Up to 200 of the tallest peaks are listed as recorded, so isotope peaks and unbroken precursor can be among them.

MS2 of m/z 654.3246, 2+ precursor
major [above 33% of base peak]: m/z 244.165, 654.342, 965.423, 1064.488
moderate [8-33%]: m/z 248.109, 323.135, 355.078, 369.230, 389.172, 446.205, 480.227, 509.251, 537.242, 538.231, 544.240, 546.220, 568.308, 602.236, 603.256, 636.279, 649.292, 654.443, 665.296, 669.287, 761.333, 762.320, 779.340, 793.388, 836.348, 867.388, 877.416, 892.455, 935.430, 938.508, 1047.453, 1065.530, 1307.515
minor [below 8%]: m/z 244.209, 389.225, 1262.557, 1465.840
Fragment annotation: 244.17 [y2], 568.31 [y9++], 537.24 [b5], 665.30 [b6], 779.34 [b7], 965.42 [b8], 1064.49 [b9], 761.33 [b7-H2O], 762.32 [b7-NH3], 1047.45 [b9-NH3]
ID: GDVQHQNWVPK - very strong
Modified residues: none
Mass error: -5.5 ppm
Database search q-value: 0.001
Precursor neutral mass: 1306.635 Da
Residues the ladder does not order: G1-D2, V3-H5, P10-K11

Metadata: This sample is of Oncorhynchus mykiss origin. Sample details: material: posterior intestinal mucosa; treatment: Yersinia ruckeri biotype 1 (CSF007-82) bath exposure; time: 3 days post exposure; extract: FASP tryptic digest. Proteolysis: trypsin. The instrument used was TripleTOF 5600.